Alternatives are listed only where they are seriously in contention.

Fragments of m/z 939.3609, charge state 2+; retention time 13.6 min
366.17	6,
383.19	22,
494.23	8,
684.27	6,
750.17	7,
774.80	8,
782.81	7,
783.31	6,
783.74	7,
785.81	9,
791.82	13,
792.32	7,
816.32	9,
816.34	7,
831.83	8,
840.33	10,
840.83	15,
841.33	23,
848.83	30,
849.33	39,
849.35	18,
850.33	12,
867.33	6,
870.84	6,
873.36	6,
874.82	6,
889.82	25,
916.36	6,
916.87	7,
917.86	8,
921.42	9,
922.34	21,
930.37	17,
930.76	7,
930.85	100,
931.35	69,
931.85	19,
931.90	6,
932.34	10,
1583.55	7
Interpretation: SGYDQHQGSYDEQSNY
Estimated confidence: secure
Elemental formula: C78H104N22O33 | Calculated monoisotopic mass: 1876.7136 Da | Share of listed intensity explained: 22% | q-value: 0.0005 | Protein: TATA-binding protein-associated factor 2N (TAF15, Q92804) | Residues: 120-135 | Protein's organism: Homo sapiens | Observed mass: 1876.707 Da
Fragment annotation: 366.17 [y3-NH3] | 383.19 [y3] | 494.23 [y4-NH3] | 684.27 [b12++] | 785.81 [y13++] | 791.82 [b14++] | 816.32 [b7] | 848.83 [b15++] | 867.33 [y14++] | 873.36 [b8] | 930.37 [parent-H2O++]

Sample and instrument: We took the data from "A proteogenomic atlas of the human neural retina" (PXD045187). The sample originates from Homo sapiens. Conditions of this sample: material: neural retina; clinical group: healthy (no visual impairment). The digesting enzyme was chymotrypsin. Instrument of acquisition: timsTOF Pro 2. MS2 resolution: low (0.5 m/z tolerance).